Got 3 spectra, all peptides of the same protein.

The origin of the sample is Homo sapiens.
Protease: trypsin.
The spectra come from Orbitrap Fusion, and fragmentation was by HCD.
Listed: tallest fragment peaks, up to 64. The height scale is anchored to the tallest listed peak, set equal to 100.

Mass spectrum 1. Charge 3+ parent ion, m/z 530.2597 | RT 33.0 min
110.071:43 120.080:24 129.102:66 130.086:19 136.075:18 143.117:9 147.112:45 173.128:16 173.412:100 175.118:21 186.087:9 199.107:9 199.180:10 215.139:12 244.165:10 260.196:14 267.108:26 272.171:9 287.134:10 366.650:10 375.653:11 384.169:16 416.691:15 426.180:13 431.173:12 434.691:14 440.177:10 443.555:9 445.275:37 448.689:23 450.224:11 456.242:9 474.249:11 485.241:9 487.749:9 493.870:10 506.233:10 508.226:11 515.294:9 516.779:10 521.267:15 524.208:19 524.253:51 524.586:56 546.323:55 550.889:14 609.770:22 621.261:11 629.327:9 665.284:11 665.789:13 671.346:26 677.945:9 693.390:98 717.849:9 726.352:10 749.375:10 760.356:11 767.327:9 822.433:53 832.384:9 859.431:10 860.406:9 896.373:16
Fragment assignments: 147.112 y(1)+ +K; 260.196 y(2)+ +L; 445.275 y(4)+ +GQ; 546.323 y(5)+ +T; 693.390 y(6)+ +F; 822.433 y(7)+ +E; 726.352 y(12)++; 267.108 b(2)+ +HE; 767.327 b(6)+; 384.169 b(6)++; 896.373 b(7)+ +E; 448.689 b(7)++; 665.284 b(11)++; 129.102 y(1)-H2O+; 130.086 y(1)-NH3+; 506.233 b(4)-H2O+; 621.261 b(5)-NH3+; 375.653 b(6)-NH3++; 440.177 b(7)-NH3++; 524.586 precursor-NH3+++; 186.087 internal GQ; 287.134 internal TGQ; 110.071 immonium H; 120.080 immonium F; 665.789 b(11)++ isotope
Proposed sequence: HEKENEEFTGQLK (confident, 99%)

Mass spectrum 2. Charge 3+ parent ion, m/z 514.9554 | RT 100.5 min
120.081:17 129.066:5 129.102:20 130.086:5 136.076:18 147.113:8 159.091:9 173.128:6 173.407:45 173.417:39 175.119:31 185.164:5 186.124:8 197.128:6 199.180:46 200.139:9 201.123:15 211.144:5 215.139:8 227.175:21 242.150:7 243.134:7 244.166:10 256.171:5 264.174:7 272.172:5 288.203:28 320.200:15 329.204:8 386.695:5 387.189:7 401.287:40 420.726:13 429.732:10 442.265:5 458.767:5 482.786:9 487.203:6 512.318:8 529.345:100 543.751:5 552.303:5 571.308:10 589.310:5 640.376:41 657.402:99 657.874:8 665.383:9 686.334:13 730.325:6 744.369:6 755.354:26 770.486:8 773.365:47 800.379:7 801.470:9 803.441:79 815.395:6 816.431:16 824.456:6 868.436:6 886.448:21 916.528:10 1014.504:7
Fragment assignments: 175.119 y(1)+ +R; 288.203 y(2)+ +L; 401.287 y(3)+ +L; 529.345 y(4)+ +Q; 657.402 y(5)+ +Q; 329.204 y(5)++; 770.486 y(6)+ +L; 200.139 b(2)+ +AK; 442.265 b(4)+ +EL; 571.308 b(5)+ +E; 686.334 b(6)+ +D; 773.365 b(7)+ +S; 387.189 b(7)++; 886.448 b(8)+ +L; 1014.504 b(9)+ +Q; 512.318 y(4)-NH3+; 640.376 y(5)-NH3+; 755.354 b(7)-H2O+; 868.436 b(8)-H2O+; 173.128 internal SL-CO; 199.180 internal LL-CO; 201.123 internal SL; 215.139 internal EL-CO; 227.175 internal LL; 242.150 internal LQ; 243.134 internal EL; 487.203 internal ELED
Proposed sequence: AKELEDSLQQLLR (confident, 99%)

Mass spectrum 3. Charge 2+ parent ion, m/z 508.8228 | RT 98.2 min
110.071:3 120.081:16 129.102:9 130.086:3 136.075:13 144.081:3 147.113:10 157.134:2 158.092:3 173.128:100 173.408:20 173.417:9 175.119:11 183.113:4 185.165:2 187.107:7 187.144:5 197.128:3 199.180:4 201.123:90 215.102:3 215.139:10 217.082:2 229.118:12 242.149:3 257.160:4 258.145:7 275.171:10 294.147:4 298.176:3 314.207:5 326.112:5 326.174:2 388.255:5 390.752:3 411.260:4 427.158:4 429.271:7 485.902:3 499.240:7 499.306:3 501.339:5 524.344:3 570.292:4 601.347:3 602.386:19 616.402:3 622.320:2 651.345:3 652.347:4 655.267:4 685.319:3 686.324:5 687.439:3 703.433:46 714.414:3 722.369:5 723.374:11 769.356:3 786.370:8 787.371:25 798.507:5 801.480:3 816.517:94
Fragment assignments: 147.113 y(1)+ +K; 275.171 y(2)+ +Q; 388.255 y(3)+ +I; 501.339 y(4)+ +L; 602.386 y(5)+ +T; 703.433 y(6)+ +T; 816.517 y(7)+ +L; 201.123 b(2)+ +SI; 314.207 b(3)+ +L; 129.102 y(1)-H2O+; 130.086 y(1)-NH3+; 257.160 y(2)-H2O+; 258.145 y(2)-NH3+; 798.507 y(7)-H2O+; 183.113 b(2)-H2O+; 173.128 a(2)+; 187.144 internal LT-CO; 197.128 internal LT-H2O; 215.139 internal LT; 242.149 internal IQ; 429.271 internal ILTT
Proposed sequence: SILTTLIQK (confident, 99%)

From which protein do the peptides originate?
Nesprin-2 (SYNE2, Q8WXH0).